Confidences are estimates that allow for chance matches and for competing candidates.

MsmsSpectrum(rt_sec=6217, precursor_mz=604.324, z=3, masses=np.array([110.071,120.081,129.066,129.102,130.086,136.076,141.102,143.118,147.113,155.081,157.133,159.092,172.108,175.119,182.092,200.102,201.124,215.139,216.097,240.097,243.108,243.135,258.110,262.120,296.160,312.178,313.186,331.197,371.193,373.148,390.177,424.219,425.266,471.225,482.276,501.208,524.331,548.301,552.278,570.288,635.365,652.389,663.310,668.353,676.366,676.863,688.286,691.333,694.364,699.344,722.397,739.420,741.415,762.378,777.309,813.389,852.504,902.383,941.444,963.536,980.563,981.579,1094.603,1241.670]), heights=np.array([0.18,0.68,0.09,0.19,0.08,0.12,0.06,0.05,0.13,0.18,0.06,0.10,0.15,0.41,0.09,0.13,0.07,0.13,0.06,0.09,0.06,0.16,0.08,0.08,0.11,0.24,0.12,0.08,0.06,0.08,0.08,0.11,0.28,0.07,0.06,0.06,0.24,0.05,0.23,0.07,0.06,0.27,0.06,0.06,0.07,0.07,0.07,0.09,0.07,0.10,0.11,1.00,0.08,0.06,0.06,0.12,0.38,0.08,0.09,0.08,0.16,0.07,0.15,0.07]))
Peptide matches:
  QALEQFNQLSQVLHR: 99%
Mods: none
Calculated mass: 1809.9486 Da
Bonds covered: 12 of 14
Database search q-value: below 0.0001
Protein: Anaphase-promoting complex subunit 2 (Anapc2, Q8BZQ7)
Protein positions: 250-264
Taxon: Mus musculus
Residues the ladder does not order: Q1-A2, E4-Q5
Fragment matches: 110.071 immonium H, 120.081 immonium F, 172.108 a(2)+, 175.119 y(1)+, 182.092 b(2)-H2O+, 200.102 b(2)+, 201.124 internal LS, 215.139 internal LE-CO, 216.097 internal SQ, 240.097 internal EQ-H2O, 243.108 internal NQ, 243.135 internal LE, 258.110 internal EQ, 262.120 internal FN, 296.160 b(3)-NH3+, 312.178 y(2)+, 313.186 b(3)+, 371.193 internal LEQ, 390.177 internal QFN, 424.219 b(4)-H2O+, 425.266 y(3)+, 482.276 y(8)-NH3++, 524.331 y(4)+, 552.278 b(5)-H2O+, 570.288 b(5)+, 635.365 y(5)-NH3+, 652.389 y(5)+, 676.366 y(11)-H2O++, 676.863 y(11)-NH3++, 699.344 b(6)-H2O+, 722.397 y(6)-NH3+, 739.420 y(6)+, 813.389 b(7)-H2O+, 852.504 y(7)+, 941.444 b(8)-H2O+, 963.536 y(8)-NH3+, 980.563 y(8)+, 1094.603 y(9)+, 1241.670 y(10)+

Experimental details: The biological source of the sample is Mus musculus. The study asks how changes in global protein synthesis rates alter protein degradation and dilution rates in mammalian cells. It combines live-cell imaging and modelling with label-free proteomics of mouse fibroblasts (NIH/3T3) and mouse embryonic stem cells (CGR8) treated with cycloheximide or DMSO vehicle. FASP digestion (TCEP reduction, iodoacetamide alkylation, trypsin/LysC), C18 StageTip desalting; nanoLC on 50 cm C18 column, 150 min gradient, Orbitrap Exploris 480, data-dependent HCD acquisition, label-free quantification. The digesting enzyme was trypsin. How were the spectra acquired? On Orbitrap Exploris 480, using HCD.